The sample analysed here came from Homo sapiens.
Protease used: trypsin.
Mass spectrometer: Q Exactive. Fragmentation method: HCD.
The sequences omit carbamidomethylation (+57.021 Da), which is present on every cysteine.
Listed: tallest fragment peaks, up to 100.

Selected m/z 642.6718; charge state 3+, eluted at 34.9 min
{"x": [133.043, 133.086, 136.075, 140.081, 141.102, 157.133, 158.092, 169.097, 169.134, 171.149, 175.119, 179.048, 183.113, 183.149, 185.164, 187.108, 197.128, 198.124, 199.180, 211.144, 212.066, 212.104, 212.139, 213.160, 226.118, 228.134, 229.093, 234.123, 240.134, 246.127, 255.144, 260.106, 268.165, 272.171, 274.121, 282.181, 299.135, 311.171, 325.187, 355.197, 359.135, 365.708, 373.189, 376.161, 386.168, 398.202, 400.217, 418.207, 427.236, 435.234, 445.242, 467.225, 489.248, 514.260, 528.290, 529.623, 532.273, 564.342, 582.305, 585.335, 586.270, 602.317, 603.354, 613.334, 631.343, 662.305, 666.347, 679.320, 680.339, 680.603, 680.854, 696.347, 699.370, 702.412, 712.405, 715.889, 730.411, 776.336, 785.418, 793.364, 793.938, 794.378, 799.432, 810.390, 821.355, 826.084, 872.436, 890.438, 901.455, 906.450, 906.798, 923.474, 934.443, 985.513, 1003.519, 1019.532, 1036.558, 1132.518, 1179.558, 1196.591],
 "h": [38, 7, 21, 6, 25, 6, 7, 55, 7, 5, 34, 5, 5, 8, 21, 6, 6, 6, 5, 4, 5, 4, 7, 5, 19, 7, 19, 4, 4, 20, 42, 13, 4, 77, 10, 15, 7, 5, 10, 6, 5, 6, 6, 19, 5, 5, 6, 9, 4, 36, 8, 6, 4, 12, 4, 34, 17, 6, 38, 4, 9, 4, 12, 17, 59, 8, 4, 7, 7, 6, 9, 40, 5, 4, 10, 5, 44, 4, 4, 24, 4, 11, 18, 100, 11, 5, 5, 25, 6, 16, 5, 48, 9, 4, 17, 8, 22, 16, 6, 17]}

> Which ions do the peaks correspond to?
175.119 = y1 +R; 272.171 = y2 +P; 435.234 = y3 +Y; 582.305 = y4 +F; 696.347 = y5 +N; 810.390 = y6 +N; 923.474 = y7 +L; 1036.558 = y8 +L; 1196.591 = y9 +C; 445.242 = b5; 532.273 = b6 +S; 631.343 = b7 +V; 730.411 = b8 +V; 365.708 = b8²⁺; 890.438 = b9 +C; 1003.519 = b10 +L; 158.092 = y1-NH3; 418.207 = y3-NH3; 679.320 = y5-NH3; 793.364 = y6-NH3; 906.450 = y7-NH3; 1019.532 = y8-NH3; 1179.558 = y9-NH3; 198.124 = b2-H2O; 255.144 = b3-H2O; 514.260 = b6-H2O; 613.334 = b7-H2O; 712.405 = b8-H2O; 872.436 = b9-H2O; 985.513 = b10-H2O; 702.412 = a8; 169.097 = internal-SV-H2O; 187.108 = internal-SV; 228.134 = internal-LN; 229.093 = internal-NN; 246.127 = internal-CL-CO; 260.106 = internal-VC; 274.121 = internal-CL; 373.189 = internal-VCL; 376.161 = internal-NNF; 489.248 = internal-LNNF; 133.043 = Imm-C(cam); 136.075 = Imm-Y

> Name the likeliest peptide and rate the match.
KSGTASVVCLLNNFYPR
Match confidence: 0.99

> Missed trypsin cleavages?
Uncut after K1; total 1.

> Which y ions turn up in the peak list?
y1, y2, y3, y4, y5, y6, y7, y8 and y9.